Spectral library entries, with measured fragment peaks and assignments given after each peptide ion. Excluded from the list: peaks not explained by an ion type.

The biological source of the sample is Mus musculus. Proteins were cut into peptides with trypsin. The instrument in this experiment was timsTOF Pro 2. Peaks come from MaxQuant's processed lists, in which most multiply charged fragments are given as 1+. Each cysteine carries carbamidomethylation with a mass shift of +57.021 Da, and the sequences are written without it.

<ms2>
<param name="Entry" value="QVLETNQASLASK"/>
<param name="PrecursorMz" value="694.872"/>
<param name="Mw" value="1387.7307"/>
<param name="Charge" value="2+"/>
<mz>305.181 341.214 442.262 451.733 453.232 470.258 505.296 554.282 576.334 818.432 867.414 919.483 1048.520 1137.587 1143.598 1161.617 1388.729</mz>
<RelativeIntensity>31 28 22 26 44 41 72 59 25 58 39 168 46 24 73 84 999</RelativeIntensity>
<ion>"y3" "b3" "a4" "y9-NH3++" "b4-NH3" "b4" "y5" "b5-NH3" "y6" "y8" "b8-NH3" "y9" "y10" "b11-H2O" "y11-H2O" "y11" "precursor"</ion>
</ms2>
Probability correct: 0.99

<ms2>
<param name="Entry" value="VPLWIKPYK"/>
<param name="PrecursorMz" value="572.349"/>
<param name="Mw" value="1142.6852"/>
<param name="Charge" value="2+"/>
<mz>397.222 407.224 417.747 468.294 496.290 535.320 609.371 638.403 648.407 834.484 947.570 1044.622 1143.688</mz>
<RelativeIntensity>51 162 38 68 54 116 38 37 189 424 282 999 560</RelativeIntensity>
<ion>"internal PLW" "y3" "y6++" "a4" "b4" "y4" "b5" "internal PLWIK" "y5" "y6" "y7" "y8" "precursor"</ion>
</ms2>
Probability correct: 0.99